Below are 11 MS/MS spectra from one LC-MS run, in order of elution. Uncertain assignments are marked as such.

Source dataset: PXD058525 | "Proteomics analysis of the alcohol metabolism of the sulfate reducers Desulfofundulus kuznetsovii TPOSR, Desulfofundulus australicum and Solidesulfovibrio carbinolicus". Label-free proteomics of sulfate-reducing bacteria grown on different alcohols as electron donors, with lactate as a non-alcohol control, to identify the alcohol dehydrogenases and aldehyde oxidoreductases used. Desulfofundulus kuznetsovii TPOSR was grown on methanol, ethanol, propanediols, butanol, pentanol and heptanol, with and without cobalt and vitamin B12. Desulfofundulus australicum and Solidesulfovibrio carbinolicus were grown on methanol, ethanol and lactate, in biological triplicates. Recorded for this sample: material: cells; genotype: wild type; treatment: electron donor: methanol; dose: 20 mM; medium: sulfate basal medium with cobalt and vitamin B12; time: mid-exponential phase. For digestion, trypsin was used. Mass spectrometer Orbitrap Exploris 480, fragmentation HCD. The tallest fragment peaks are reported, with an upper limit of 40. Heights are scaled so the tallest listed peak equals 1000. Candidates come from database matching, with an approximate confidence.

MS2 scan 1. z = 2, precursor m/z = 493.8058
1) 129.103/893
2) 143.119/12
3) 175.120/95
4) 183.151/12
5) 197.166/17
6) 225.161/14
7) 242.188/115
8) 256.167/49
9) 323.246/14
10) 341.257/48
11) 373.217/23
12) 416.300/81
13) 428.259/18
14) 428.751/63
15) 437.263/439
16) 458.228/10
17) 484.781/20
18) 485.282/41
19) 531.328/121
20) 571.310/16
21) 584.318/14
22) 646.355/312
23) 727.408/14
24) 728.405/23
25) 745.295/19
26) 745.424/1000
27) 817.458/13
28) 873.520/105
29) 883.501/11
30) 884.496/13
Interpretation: IKVDDLKR
P(correct): 0.99
Close rivals: none close
Molecular formula: C43H79N13O13
Interpreted peaks: 175.12 = y1 +R | 416.30 = y3 +LK | 531.33 = y4 +D | 646.36 = y5 +D | 745.42 = y6 +V | 373.22 = y6²⁺ | 873.52 = y7 +K | 437.26 = y7²⁺ | 242.19 = b2 +IK | 341.26 = b3 +V | 571.31 = b5 +DD | 727.41 = y6-H2O | 428.26 = y7-H2O²⁺ | 428.75 = y7-NH3²⁺ | 225.16 = b2-NH3 | 323.25 = b3-H2O | 458.23 = KVDD internal

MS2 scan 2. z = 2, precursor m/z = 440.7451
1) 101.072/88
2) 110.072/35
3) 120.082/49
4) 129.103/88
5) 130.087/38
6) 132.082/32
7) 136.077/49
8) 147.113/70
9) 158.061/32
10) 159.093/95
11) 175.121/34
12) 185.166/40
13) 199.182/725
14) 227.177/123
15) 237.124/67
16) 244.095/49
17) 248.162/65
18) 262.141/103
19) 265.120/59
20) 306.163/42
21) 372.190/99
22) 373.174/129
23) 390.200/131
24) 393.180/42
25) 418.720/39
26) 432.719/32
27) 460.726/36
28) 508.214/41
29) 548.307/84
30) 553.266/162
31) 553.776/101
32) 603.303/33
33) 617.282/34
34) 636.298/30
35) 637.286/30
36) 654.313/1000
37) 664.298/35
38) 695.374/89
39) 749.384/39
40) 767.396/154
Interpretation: LLTYQDK
P(correct): 0.80
Close rivals: LITYQDK, probability 0.20
I/L variants: identical fragment masses.
Interpreted peaks (top candidate): 147.11 = y1 +K | 262.14 = y2 +D | 390.20 = y3 +Q | 553.27 = y4 +Y | 654.31 = y5 +T | 767.40 = y6 +L | 227.18 = b2 +LL | 129.10 = y1-H2O | 130.09 = y1-NH3 | 372.19 = y3-H2O | 373.17 = y3-NH3 | 636.30 = y5-H2O | 637.29 = y5-NH3 | 749.38 = y6-H2O | 199.18 = a2 | 237.12 = TY-CO internal | 244.10 = QD internal | 265.12 = TY internal | 393.18 = TYQ internal | 101.07 = Imm-Q | 136.08 = Imm-Y

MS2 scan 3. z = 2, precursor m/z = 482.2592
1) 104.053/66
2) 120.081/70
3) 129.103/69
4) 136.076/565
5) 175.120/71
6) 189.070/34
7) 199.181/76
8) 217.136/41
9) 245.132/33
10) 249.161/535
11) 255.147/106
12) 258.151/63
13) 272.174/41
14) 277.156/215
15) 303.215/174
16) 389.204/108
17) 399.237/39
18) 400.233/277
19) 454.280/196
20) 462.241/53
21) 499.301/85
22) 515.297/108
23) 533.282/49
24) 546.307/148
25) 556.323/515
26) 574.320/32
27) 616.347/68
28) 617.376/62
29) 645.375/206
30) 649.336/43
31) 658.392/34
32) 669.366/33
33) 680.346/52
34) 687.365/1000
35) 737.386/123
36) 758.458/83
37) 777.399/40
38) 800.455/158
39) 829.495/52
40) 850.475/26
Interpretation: YLMGVGAPR
P(correct): 0.99
Close rivals: none close
Molecular formula: C43H70N12O11S
Interpreted peaks: 175.12 = y1 +R | 272.17 = y2 +P | 400.23 = y4 +GA | 499.30 = y5 +V | 556.32 = y6 +G | 687.37 = y7 +M | 800.46 = y8 +L | 277.16 = b2 +YL | 255.15 = y2-NH3 | 249.16 = a2 | 189.07 = MG internal | 217.14 = LM-CO internal | 245.13 = LM internal | 104.05 = Imm-M | 136.08 = Imm-Y
Probable co-eluting peptide: RLEFVLATPDKR (3+), giving 303.22 = y2 | 399.24 = b3 | 515.30 = y4 | 546.31 = b4 | 616.35 = y5 | 645.38 = b5 | 758.46 = b6 | 829.50 = b7

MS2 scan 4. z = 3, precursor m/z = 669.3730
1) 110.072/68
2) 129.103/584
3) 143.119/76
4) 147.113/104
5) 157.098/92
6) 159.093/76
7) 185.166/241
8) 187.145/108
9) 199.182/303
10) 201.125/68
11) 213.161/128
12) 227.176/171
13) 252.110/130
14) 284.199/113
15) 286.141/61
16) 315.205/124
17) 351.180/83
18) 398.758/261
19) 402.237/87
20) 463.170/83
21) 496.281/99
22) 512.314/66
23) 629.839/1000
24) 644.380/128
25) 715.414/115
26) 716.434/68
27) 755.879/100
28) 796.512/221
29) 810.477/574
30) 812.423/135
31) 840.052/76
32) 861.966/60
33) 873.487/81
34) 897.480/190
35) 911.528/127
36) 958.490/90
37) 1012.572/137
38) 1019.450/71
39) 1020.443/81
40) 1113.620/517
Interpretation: LVAVLSKAEHPMHGLFEK
P(correct): 0.90
Close rivals: none close
Molecular formula: C92H148N24O24S
Interpreted peaks: 147.11 = y1 +K | 958.49 = y8 | 755.88 = y13²⁺ | 812.42 = y14²⁺ +L | 861.97 = y15²⁺ +V | 897.48 = y16²⁺ +A | 213.16 = b2 +LV | 284.20 = b3 +A | 129.10 = y1-H2O | 185.17 = a2 | 110.07 = Imm-H

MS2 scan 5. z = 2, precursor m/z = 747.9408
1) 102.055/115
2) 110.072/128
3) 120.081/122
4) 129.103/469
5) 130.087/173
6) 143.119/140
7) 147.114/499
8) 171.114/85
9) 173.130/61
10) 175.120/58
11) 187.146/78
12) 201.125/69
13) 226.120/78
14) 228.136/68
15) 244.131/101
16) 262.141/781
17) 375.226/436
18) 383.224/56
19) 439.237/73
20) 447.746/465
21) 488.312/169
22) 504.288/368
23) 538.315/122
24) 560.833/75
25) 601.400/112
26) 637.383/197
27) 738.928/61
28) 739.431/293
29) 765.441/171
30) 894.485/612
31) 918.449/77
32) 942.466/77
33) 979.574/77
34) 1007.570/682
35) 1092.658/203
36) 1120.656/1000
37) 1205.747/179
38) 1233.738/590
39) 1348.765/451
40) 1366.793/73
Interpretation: RGPQVVQELLIDK
P(correct): 0.99
Close rivals: none close
Molecular formula: C66H115N19O20
Interpreted peaks: 147.11 = y1 +K | 262.14 = y2 +D | 375.23 = y3 +I | 488.31 = y4 +L | 601.40 = y5 +L | 538.32 = b5 | 637.38 = b6 +V | 765.44 = b7 +Q | 383.22 = b7²⁺ | 894.49 = b8 +E | 447.75 = b8²⁺ | 1007.57 = b9 +L | 504.29 = b9²⁺ | 1120.66 = b10 +L | 560.83 = b10²⁺ | 1233.74 = b11 +I | 1348.77 = b12 +D | 129.10 = y1-H2O | 130.09 = y1-NH3 | 244.13 = y2-H2O | 979.57 = a9 | 1092.66 = a10 | 1205.75 = a11 | 738.93 = p-H2O²⁺ | 739.43 = p-NH3²⁺ | 226.12 = PQ internal | 228.14 = QV internal | 102.06 = Imm-E

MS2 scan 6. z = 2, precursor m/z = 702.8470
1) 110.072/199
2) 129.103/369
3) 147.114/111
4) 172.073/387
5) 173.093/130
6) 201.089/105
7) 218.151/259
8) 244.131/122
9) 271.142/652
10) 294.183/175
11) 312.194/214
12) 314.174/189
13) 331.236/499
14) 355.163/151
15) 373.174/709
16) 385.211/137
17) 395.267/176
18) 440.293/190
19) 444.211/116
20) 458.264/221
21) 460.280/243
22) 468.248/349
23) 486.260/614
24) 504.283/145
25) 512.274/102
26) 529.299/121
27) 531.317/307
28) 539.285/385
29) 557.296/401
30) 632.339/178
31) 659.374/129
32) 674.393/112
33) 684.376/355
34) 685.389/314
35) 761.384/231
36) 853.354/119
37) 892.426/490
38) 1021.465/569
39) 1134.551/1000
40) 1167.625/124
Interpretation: NGVLEMESQLER
P(correct): 0.99
Close rivals: none close
Molecular formula: C57H97N17O22S
Interpreted peaks: 632.34 = y5 | 761.38 = y6 +E | 892.43 = y7 +M | 1021.47 = y8 +E | 1134.55 = y9 +L | 172.07 = b2 +NG | 271.14 = b3 +V

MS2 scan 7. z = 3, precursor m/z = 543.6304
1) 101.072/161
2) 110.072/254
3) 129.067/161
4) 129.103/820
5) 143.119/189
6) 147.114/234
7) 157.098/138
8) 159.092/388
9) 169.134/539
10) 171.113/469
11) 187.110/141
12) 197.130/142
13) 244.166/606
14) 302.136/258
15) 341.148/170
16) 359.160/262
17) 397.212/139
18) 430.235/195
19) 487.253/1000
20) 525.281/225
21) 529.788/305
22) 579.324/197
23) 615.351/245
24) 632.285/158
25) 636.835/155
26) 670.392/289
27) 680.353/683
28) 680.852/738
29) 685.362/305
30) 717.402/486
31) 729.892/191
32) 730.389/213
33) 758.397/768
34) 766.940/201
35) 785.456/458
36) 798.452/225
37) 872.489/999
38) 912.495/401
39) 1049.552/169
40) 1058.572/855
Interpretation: IGVSDVWSGLKPQDK
P(correct): 0.99
Close rivals: none close
Molecular formula: C73H117N19O23
Interpreted peaks: 147.11 = y1 +K | 487.25 = y4 +PQD | 615.35 = y5 +K | 785.46 = y7 +GL | 872.49 = y8 +S | 1058.57 = y9 +W | 529.79 = y9²⁺ | 579.32 = y10²⁺ +V | 636.84 = y11²⁺ +D | 680.35 = y12²⁺ +S | 729.89 = y13²⁺ +V | 758.40 = y14²⁺ +G | 171.11 = b2 +IG | 129.10 = y1-H2O | 143.12 = a2 | 157.10 = GV internal | 187.11 = VS internal | 302.14 = VSD internal | 341.15 = PQD internal | 359.16 = GVSD internal | 101.07 = Imm-Q | 159.09 = Imm-W | 680.85 = y12²⁺ M+1 | 730.39 = y13²⁺ M+1

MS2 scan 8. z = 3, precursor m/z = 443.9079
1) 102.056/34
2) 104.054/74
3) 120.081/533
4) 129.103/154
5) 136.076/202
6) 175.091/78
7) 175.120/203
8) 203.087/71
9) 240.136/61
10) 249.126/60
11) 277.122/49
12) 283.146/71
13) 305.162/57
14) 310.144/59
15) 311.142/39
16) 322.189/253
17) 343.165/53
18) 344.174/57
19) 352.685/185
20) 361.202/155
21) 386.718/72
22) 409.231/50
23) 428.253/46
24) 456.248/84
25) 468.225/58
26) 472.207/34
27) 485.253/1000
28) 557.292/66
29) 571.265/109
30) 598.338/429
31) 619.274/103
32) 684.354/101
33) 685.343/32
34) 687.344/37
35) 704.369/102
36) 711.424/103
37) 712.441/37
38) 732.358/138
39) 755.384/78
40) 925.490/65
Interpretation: EILEILENNSR
P(correct): 0.80
Close rivals: none close
Interpreted peaks: 175.12 = y1 +R | 619.27 = y5 | 310.14 = y5²⁺ | 732.36 = y6 +L | 485.25 = b4 | 598.34 = b5 +I | 711.42 = b6 +L | 102.06 = a1

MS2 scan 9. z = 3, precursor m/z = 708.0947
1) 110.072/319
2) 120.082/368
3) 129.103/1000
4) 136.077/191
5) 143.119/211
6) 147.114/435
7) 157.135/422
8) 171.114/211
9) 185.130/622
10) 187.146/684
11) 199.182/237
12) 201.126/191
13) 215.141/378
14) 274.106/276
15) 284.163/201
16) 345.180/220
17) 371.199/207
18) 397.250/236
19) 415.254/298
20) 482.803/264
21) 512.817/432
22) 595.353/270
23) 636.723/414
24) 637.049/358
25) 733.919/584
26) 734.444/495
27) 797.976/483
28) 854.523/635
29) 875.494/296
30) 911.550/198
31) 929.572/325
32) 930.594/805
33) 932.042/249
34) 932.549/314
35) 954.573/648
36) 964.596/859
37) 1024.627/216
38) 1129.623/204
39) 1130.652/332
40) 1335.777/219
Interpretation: TLSIIKPDAVERNLAGAILK
P(correct): 0.90
Close rivals: none close
Molecular formula: C95H168N26O28
Interpreted peaks: 147.11 = y1 +K | 187.15 = y3²⁺ +IL | 733.92 = y14²⁺ | 797.98 = y15²⁺ +K | 854.52 = y16²⁺ +I | 954.57 = y18²⁺ +SI | 636.72 = y18³⁺ | 215.14 = b2 +TL | 415.25 = b4 +SI | 875.49 = b17²⁺ | 932.04 = b18²⁺ +I | 129.10 = y1-H2O | 284.16 = b3-H2O | 397.25 = b4-H2O | 932.55 = b18²⁺ M+1

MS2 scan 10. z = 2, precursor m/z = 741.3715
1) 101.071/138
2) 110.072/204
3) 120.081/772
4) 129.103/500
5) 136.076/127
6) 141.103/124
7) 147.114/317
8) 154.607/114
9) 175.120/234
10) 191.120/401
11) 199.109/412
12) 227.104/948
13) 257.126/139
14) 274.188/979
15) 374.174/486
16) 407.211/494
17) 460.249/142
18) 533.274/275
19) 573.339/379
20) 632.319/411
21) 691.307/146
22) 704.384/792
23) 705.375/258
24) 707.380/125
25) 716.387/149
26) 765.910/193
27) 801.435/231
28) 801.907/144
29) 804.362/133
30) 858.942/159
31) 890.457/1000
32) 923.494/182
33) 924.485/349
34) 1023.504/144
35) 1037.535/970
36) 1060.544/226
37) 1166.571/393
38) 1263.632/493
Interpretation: FAPEFWMLADVR
P(correct): 0.99
Close rivals: none close
Molecular formula: C71H100N16O17S
Interpreted peaks: 175.12 = y1 +R | 274.19 = y2 +V | 460.25 = y4 +AD | 573.34 = y5 +L | 704.38 = y6 +M | 890.46 = y7 +W | 1037.54 = y8 +F | 1166.57 = y9 +E | 1263.63 = y10 +P | 632.32 = y10²⁺ | 191.12 = a2 | 199.11 = PE-CO internal | 227.10 = PE internal | 374.17 = PEF internal | 120.08 = Imm-F

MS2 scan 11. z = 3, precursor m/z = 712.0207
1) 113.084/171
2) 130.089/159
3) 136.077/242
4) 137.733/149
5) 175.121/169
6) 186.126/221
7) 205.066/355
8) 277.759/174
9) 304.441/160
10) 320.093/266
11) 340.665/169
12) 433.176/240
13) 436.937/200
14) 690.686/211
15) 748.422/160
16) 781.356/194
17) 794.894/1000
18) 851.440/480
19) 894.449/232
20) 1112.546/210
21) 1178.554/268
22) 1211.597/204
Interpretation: M[+15.9949]GDILPLAEHFLEDFSQR
P(correct): 0.90
Close rivals: none close
Molecular formula: C95H144N24O30S
Interpreted peaks: 175.12 = y1 +R | 781.36 = y6 | 894.45 = y7 +L | 1178.55 = y9 +HF | 794.89 = y13²⁺ | 851.44 = y14²⁺ +L | 205.07 = b2 +M[+15.9949]G | 320.09 = b3 +D | 433.18 = b4 +I | 690.69 = p-CH4SO³⁺